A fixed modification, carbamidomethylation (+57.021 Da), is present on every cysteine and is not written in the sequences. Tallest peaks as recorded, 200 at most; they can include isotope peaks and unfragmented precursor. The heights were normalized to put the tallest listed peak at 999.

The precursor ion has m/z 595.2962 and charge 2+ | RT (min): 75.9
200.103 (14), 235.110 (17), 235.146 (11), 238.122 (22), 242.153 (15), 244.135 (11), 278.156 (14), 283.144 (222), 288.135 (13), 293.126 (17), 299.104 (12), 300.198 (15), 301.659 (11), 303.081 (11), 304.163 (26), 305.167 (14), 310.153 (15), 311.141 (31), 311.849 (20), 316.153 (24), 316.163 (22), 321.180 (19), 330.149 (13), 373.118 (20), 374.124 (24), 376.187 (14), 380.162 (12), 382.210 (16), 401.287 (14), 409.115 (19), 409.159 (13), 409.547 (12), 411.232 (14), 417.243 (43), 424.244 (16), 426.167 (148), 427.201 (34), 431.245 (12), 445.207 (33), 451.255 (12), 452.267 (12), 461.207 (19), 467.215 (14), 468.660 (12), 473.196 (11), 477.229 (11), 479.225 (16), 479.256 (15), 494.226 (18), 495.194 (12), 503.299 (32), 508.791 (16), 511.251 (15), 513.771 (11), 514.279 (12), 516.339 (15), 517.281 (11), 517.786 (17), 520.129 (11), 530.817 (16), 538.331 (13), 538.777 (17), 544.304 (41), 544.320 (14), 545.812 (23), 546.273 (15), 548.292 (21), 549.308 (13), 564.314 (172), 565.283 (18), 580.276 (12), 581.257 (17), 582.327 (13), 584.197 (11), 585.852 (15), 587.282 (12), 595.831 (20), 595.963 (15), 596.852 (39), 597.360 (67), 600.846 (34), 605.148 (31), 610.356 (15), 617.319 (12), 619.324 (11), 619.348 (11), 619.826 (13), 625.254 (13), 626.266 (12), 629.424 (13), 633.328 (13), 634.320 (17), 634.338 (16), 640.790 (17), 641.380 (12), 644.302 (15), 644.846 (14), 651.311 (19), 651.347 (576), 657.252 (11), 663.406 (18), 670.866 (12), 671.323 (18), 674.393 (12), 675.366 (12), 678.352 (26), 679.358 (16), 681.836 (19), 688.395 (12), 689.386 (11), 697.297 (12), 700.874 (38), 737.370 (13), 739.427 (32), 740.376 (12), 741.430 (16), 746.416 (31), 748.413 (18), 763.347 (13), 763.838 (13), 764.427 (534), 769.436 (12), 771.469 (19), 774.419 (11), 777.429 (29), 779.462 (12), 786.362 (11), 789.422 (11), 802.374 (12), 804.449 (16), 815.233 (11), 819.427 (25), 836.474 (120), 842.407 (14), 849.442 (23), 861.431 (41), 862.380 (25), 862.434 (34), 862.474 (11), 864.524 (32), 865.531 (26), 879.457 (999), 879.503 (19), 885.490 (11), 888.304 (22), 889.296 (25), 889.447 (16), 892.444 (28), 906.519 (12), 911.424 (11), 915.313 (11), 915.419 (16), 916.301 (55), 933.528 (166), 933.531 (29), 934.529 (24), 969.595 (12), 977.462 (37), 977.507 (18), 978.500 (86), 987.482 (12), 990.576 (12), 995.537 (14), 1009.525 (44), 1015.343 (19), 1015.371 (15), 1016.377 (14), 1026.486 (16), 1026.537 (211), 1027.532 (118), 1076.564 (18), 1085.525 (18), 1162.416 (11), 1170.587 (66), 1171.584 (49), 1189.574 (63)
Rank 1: YFDLSFIER (99%)
PTMs: none | Elemental formula: C57H80N12O16 | Calculated monoisotopic mass: 1188.5815 Da | Share of listed intensity explained: 51% | Cleavages seen: 7 of 8 | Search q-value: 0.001 | Precursor neutral mass: 1188.578 Da | Order not shown by the fragments: E8-R9
Fragment assignments: int. SF at 235.11, a2+ at 283.14, b2-H2O+ at 293.13, y2+ at 304.16, b2+ at 311.14, int. DLS at 316.15, int. FDL at 376.19, y3+ at 417.24, b3+ at 426.17, y8++ at 513.77, y4+ at 564.31, y5-H2O+ at 633.33, y5-NH3+ at 634.32, y5+ at 651.35, y6-H2O+ at 746.42, y6+ at 764.43, y7-H2O+ at 861.43, y7-H2O+ 13C at 862.43, y7+ at 879.46, y8+ at 1026.54, y8+ 13C at 1027.53

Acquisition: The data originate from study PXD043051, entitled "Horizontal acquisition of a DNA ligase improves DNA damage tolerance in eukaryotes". The biological material was derived from Adineta vaga. Sample conditions: material: whole animal soluble protein extract. Enzyme used for proteolysis: trypsin. Instrument for these spectra: timsTOF Pro.